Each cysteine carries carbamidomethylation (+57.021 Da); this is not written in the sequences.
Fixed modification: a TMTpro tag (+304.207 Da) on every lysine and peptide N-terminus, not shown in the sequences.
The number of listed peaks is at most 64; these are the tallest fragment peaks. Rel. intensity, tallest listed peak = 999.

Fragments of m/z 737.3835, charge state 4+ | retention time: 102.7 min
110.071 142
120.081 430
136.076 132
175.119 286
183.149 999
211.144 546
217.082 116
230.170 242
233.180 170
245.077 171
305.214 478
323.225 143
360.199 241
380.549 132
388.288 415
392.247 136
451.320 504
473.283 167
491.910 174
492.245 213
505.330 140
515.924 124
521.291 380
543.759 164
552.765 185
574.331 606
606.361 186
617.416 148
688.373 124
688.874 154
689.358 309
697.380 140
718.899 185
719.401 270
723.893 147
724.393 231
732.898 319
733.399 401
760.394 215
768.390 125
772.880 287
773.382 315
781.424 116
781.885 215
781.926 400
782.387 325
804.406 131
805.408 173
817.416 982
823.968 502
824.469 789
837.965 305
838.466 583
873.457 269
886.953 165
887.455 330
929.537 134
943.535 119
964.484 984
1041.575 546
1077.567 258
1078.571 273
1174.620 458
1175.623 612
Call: RREPES[+79.9663]PPASAPIPLFGADTIGQR
Certainty: 98%
PTMs: phosphorylation on S6
Molecular formula: C120[13C]7H206N35[15N]2O41P
Intensity explained: 65%
Bonds covered: 12 of 23
Protein match: Tetratricopeptide repeat protein 28 (TTC28, Q96AY4)
Residues: 23-46
Species: Homo sapiens
Peak annotations: 183.149 -> int. PI-CO | 964.484 -> y9 | 817.416 -> y8 | 1175.623 -> y11 iso1 | 574.331 -> y5 | 838.466 -> b13-H3PO4^2 iso1 | 211.144 -> int. PI | 1041.575 -> b6-H3PO4 | 305.214 -> intact tag | 1174.620 -> y11 | 120.081 -> imm(F) | 733.399 -> b11-H3PO4^2 iso1 | 521.291 -> b6-H3PO4^2 | 887.455 -> b13^2 iso1 | 782.387 -> b11^2 iso1 | 732.898 -> b11-H3PO4^2 | 773.382 -> b11-H2O^2 iso1 | 689.358 -> y6 | 837.965 -> b13-H3PO4^2 | 772.880 -> b11-H2O^2 | 175.119 -> y1 | 1078.571 -> y10 iso1 | 719.401 -> y14-H2O^2 | 1077.567 -> y10 | 360.199 -> y3 | 760.394 -> y7 | 781.885 -> b11^2 | 473.283 -> y4 | 886.953 -> b13^2 | 617.416 -> b2 | 697.380 -> b10-H3PO4^2 | 781.424 -> b12-H3PO4^2 | 217.082 -> int. DT

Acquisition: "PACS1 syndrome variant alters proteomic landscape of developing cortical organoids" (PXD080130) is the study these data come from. The sample derives from Homo sapiens. Sample conditions: material: cortical organoids. The proteins had been digested by trypsin. MS2 spectra: HCD, acquired on Orbitrap Fusion Lumos.